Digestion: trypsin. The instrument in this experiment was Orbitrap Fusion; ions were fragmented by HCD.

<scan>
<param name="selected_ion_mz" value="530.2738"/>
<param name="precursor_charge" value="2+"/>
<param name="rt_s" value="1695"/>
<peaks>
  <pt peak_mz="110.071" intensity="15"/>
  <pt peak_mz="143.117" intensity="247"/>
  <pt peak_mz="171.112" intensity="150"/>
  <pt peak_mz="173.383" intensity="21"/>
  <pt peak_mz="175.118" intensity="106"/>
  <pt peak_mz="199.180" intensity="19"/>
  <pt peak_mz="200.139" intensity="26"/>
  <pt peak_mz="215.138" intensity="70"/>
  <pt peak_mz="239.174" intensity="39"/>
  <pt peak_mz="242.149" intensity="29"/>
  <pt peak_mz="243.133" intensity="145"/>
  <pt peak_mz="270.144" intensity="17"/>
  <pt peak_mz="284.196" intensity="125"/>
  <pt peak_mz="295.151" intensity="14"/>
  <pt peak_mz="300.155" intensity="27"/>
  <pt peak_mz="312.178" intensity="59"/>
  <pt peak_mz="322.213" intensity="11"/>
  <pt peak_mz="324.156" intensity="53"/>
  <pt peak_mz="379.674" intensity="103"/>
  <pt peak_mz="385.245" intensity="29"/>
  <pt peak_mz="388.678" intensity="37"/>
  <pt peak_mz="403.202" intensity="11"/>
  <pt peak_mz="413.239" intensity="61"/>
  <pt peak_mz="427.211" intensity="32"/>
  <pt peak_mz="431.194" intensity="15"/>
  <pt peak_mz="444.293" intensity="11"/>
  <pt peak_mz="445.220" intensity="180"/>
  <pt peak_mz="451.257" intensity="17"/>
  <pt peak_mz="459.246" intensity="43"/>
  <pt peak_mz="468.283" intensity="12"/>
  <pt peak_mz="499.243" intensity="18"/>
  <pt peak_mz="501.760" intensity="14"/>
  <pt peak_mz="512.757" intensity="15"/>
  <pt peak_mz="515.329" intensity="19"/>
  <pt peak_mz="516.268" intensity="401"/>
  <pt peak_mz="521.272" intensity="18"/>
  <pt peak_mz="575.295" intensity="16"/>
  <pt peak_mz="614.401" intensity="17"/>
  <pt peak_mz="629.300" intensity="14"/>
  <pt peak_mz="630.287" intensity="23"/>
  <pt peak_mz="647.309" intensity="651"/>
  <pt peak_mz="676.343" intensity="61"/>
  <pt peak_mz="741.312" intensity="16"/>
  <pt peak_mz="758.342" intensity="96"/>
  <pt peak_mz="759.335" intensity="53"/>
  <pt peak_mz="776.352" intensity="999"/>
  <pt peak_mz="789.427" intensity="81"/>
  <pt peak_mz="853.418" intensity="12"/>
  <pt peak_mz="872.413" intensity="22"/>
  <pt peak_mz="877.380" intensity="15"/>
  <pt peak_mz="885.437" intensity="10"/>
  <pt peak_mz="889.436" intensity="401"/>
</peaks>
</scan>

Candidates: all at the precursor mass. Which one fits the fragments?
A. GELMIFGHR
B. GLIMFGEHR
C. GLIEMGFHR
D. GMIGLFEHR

C

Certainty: 99%
Annotation: 110.071 [H immonium], 143.117 [a2], 171.112 [b2], 175.118 [y1], 215.138 [internal-IE-CO], 243.133 [internal-IE], 284.196 [b3], 295.151 [y2-NH3], 312.178 [y2], 324.156 [y5²⁺], 379.674 [y6-H2O²⁺], 385.245 [a4], 388.678 [y6²⁺], 413.239 [b4], 431.194 [internal-IEMG], 445.220 [y7²⁺], 459.246 [y3], 499.243 [y4-NH3], 501.760 [y8²⁺], 516.268 [y4], 521.272 [parent-H2O²⁺], 630.287 [y5-NH3], 647.309 [y5], 758.342 [y6-H2O], 776.352 [y6], 872.413 [y7-NH3], 885.437 [b8], 889.436 [y7]